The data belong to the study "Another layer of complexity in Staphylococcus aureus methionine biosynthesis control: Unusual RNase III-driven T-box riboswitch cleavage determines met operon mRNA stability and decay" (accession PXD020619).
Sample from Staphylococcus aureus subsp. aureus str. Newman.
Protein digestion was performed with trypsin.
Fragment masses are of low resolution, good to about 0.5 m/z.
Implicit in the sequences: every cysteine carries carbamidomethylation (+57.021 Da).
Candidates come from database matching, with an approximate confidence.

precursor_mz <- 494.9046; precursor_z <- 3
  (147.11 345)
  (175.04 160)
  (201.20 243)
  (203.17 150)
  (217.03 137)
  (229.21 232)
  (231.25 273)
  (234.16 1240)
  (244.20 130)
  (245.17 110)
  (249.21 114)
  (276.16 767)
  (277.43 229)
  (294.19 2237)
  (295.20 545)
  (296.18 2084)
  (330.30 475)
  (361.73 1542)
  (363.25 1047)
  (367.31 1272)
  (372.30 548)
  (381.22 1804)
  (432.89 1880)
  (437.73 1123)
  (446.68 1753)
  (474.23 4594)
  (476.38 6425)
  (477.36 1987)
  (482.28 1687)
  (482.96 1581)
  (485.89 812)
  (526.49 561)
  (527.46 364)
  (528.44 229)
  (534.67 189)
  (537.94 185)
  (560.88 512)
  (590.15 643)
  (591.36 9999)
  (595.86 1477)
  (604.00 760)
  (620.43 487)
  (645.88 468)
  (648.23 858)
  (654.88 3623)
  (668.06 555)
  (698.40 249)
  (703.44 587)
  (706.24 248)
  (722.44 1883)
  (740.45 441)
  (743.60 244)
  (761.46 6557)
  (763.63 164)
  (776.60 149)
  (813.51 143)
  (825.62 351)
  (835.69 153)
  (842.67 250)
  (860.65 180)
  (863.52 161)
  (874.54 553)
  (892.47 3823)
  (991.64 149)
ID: SSEKTDLMVEESK
How sure: confident, 99%
Molecular formula: C60H103N15O26S | Mass error: +0.0 ppm | Intensity explained: 61% | Cleavages seen: 8 of 12 | Protein match: 6-phosphogluconate dehydrogenase, decarboxylating (gnd, Q931R3) | Neutral mass: 1481.692 Da
Ion assignments: 591.36 y5+, 761.46 b7+, 474.23 y4-H2O+, 892.47 b8+, 654.88 y11++, 296.18 y5++, 722.44 y6+, 381.22 b7++, 446.68 b8++, 361.73 y6++, 234.16 y2+, 437.73 b8-H2O++, 363.25 y3+, 648.23 b6+, 276.16 a3+, 526.49 y9++, 874.54 b8-H2O+, 372.30 b7-H2O++, 560.88 b10++, 645.88 y11-H2O++, 698.40 y12++